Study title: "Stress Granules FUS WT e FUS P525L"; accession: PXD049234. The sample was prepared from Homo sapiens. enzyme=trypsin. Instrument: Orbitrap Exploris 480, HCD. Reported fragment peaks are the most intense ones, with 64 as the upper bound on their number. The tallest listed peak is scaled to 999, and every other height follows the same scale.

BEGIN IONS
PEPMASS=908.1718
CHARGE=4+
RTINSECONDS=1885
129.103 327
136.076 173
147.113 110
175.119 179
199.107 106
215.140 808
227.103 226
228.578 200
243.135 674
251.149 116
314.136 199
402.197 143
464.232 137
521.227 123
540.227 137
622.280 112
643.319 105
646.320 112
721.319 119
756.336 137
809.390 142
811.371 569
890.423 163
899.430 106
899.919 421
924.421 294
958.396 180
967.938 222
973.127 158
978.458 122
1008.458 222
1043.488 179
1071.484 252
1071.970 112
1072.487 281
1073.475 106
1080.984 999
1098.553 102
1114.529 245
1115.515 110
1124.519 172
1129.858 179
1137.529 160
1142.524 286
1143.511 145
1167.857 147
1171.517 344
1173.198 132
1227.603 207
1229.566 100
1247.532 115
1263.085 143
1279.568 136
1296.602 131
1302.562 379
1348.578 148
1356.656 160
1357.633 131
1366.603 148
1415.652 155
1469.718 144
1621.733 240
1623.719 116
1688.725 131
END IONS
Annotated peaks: y1 +K 147.11; y4 +TSE 464.23; y6 +YE 756.34; y8 +SD 958.40; y9 +L 1071.48; y10 +A 1142.52; y11 +H 1279.57; y12 +S 1366.60; y15 +PSA 1621.73; y15(2+) 811.37; y17(2+) +PE 924.42; y18(2+) +S 967.94; y20(2+) +PE 1080.98; y21(2+) +L 1137.53; y30(3+) 1129.86; b2 +IE 243.14; b8 978.46; b10(2+) +QH 622.28; b11 +L 1356.66; b12 +L 1469.72; y1-H2O 129.10; y10-H2O 1124.52; y12-H2O 1348.58; y20-H2O(2+) 1071.97; y20-NH3(2+) 1072.49; a2 215.14; int PE-CO 199.11; int PE 227.10; int HL 251.15; int PES 314.14; int PESPE 540.23; immonium Y 136.08
Rank 1: IEEDNLTYQHLLPESPEPSASHALSDYETSEK - very strong
Modified residues: none
Calculated mass: 3628.6693 Da
Intensity explained: 60%
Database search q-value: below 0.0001
From protein: CDK5 regulatory subunit-associated protein 2 (CDK5RAP2, Q96SN8)
Protein positions: 1336-1367
Taxon: Homo sapiens
Measured neutral mass: 3628.658 Da
Residues whose order the peaks leave open: I1-E2, E3-Y8, Q9-H10, P13-E14, P16-E17, P18-A20, S25-D26, Y27-E28, T29-E31